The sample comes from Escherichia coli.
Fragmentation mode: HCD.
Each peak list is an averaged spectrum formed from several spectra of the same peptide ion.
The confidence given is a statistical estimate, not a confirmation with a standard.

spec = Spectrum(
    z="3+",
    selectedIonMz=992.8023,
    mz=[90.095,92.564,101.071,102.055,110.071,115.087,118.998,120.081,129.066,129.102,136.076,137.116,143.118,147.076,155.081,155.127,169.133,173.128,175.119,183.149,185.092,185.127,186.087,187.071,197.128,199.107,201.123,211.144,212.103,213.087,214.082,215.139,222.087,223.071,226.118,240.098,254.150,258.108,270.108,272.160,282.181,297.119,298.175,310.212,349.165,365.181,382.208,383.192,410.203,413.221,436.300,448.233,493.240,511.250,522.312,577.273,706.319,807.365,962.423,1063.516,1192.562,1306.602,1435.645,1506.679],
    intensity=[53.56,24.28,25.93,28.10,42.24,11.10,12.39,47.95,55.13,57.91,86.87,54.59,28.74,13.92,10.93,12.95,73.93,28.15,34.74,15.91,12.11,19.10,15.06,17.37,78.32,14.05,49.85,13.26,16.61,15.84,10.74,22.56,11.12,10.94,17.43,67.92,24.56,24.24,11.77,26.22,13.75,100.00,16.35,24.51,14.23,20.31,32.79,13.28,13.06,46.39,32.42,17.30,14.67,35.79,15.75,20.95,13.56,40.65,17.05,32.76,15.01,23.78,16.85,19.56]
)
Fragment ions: 101.071 (imm Q), 102.055 (a1), 175.119 (y1), 240.098 (b2-H2O), 254.150 (GLT-H2O internal), 258.108 (b2), 272.160 (GLT internal), 297.119 (b3-H2O), 298.175 (TPV internal), 310.212 (PVL internal), 349.165 (y3), 410.203 (b4-H2O), 413.221 (PVLC internal), 448.233 (y4), 511.250 (b5-H2O), 577.273 (y5), 706.319 (y6), 807.365 (y7), 1063.516 (y10), 1192.562 (y11), 1306.602 (y12), 1435.645 (y13), 1506.679 (y14)
Ranked matches: {"EQGLTPVLCIGETEAENEAGKTEEVCAR": "90%"}
Molecular formula: C122H202N34O48S2; Calculated mass: 2975.3852 Da; Matched intensity: 38%; Protein's organism: Escherichia coli